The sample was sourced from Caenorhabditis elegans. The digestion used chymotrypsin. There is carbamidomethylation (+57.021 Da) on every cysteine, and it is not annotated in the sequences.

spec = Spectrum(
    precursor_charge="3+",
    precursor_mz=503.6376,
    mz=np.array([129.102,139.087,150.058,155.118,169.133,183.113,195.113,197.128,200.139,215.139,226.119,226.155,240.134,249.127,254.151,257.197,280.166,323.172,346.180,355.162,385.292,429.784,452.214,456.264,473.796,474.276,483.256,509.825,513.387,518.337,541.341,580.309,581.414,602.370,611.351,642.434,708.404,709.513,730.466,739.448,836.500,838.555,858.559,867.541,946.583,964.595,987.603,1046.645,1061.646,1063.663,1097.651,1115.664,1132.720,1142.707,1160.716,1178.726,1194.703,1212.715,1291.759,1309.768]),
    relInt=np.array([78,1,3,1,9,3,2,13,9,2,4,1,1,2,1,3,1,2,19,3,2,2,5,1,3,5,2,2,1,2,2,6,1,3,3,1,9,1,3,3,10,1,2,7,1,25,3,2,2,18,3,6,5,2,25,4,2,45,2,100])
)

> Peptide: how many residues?
The peptide is 13 residues long.

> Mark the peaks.
150.058 -> y1 +M | 249.127 -> y2 +V | 346.180 -> y3 +P | 474.276 -> y4 +K | 602.370 -> y5 +K | 730.466 -> y6 +K | 858.559 -> y7 +K | 429.784 -> y7++ | 987.603 -> y8 +E | 1115.664 -> y9 +Q | 1212.715 -> y10 +P | 1309.768 -> y11 +P | 200.139 -> b2 +AK | 456.264 -> y4-H2O | 1097.651 -> y9-H2O | 1194.703 -> y10-H2O | 1291.759 -> y11-H2O | 183.113 -> b2-NH3 | 280.166 -> b3-NH3 | 169.133 -> internal PV-CO | 195.113 -> internal PP | 197.128 -> internal PV | 226.119 -> internal PQ | 226.155 -> internal KP | 257.197 -> internal KK | 323.172 -> internal PPQ | 355.162 -> internal PQE | 385.292 -> internal KKK | 452.214 -> internal PPQE | 483.256 -> internal PQEK | 513.387 -> internal KKKK | 580.309 -> internal PPQEK | 611.351 -> internal PQEKK | 708.404 -> internal PPQEKK | 739.448 -> internal PQEKKK

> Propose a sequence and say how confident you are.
{"AKPPQEKKKKPVM": "firm"}

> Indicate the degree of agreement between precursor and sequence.
That is an error of +0.1 ppm, since the calculated m/z is 503.6376.

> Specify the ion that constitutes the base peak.
m/z 1309.768 corresponds to y11, i.e. the last 11 residues (PPQEKKKKPVM), charge 1+.